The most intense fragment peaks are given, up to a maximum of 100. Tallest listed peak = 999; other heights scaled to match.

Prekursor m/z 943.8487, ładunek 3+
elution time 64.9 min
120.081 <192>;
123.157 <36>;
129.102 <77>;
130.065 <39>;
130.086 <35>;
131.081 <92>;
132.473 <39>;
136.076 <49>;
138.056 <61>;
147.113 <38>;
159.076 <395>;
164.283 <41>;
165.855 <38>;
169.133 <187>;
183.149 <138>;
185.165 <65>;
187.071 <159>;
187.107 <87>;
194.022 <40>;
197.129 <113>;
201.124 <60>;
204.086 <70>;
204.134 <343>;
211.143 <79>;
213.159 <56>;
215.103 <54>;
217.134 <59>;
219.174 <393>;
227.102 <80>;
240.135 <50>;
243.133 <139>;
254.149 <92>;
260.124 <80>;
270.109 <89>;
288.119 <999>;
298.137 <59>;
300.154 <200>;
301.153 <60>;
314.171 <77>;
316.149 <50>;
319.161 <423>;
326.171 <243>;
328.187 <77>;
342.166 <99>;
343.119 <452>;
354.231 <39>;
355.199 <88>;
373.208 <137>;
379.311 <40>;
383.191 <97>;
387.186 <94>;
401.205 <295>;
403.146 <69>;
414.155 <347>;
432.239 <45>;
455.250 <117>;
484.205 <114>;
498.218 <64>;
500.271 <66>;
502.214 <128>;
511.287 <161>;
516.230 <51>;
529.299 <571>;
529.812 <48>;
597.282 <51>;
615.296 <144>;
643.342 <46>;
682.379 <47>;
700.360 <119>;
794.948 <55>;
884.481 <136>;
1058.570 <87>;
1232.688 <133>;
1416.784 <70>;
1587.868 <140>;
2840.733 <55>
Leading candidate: TGEIVDVPVGPELLGRVVDALGNPIDGK
Chance of being right: 0.90
Also possible: -
Elemental formula: C125H209N33O41
Precursor mass error: -1.4 ppm
Matched intensity: 64%
Bond coverage: 13 of 27
Measured neutral mass: 2828.524 Da
Fragment annotation: 129.10 [y1-18]; 130.09 [y1-17]; 131.08 [a2]; 147.11 [y1]; 159.08 [b2]; 169.13 [int. VP-28]; 183.15 [int. PI-28]; 185.17 [int. IV-28]; 187.07 [int. GE]; 187.11 [y2-17]; 197.13 [int. VP]; 204.13 [y2]; 211.14 [int. PI]; 213.16 [int. IV]; 215.10 [int. VD]; 227.10 [int. PE]; 243.13 [int. EI]; 254.15 [int. PVG]; 260.12 [a3]; 270.11 [b3-18]; 288.12 [b3]; 300.15 [int. GEI]; 301.15 [y3-18]; 314.17 [int. VDV]; 319.16 [y3]; 326.17 [int. PID]; 328.19 [int. IVD]; 373.21 [a4]; 383.19 [b4-18]; 401.21 [b4]; 432.24 [y4]; 500.27 [b5]; 511.29 [y5-18]; 529.30 [y5]; 597.28 [b6-18]; 615.30 [b6]; 643.34 [y6]; 700.36 [y7]; 884.48 [y9]

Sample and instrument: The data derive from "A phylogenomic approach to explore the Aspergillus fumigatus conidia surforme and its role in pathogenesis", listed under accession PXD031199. Recorded for this sample: material: conidial surface peptides (trypsin shaving); medium: potato dextrose agar. The digestion used trypsin. Mass spectrometer used: Q Exactive HF.